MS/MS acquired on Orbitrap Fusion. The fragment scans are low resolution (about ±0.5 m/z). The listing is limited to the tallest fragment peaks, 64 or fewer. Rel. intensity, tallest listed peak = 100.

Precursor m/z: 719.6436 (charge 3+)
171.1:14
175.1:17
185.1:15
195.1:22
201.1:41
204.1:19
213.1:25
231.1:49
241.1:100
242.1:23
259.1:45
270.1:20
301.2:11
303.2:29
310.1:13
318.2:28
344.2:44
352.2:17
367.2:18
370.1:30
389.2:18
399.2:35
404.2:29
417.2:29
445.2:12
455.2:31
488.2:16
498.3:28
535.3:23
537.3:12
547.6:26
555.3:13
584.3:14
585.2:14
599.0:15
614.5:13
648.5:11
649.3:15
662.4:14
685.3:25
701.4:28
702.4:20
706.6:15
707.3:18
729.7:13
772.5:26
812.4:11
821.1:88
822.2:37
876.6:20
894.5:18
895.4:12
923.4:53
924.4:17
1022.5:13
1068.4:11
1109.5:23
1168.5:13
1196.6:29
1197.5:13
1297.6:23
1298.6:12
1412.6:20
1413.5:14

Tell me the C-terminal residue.
The residue is lysine (K).

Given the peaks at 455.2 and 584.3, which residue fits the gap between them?
The distance between the peaks is 129.1, which fits the residue mass of glutamate (E), 129.0.

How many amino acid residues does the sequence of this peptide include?
Peptide length = 18 residues.

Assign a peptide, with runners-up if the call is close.
* EEEEPMDTSSVTHTEHYK(+8) (firm, 99%)

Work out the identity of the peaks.
- 318.2: y2
- 455.2: y3
- 584.3: y4
- 685.3: y5
- 923.4: y7
- 1022.5: y8
- 1109.5: y9
- 555.3: y9^2
- 1196.6: y10
- 599.0: y10^2
- 1297.6: y11
- 649.3: y11^2
- 1412.6: y12
- 772.5: y13^2
- 821.1: y14^2
- 259.1: b2
- 301.2: y2-NH3
- 241.1: b2-H2O
- 370.1: b3-H2O
- 231.1: a2
- 924.4: y7 isotope
- 1197.5: y10 isotope
- 1298.6: y11 isotope
- 1413.5: y12 isotope

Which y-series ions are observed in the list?
y2, y3, y4, y5, y7, y8, y9, y10, y11, y12, y13 and y14.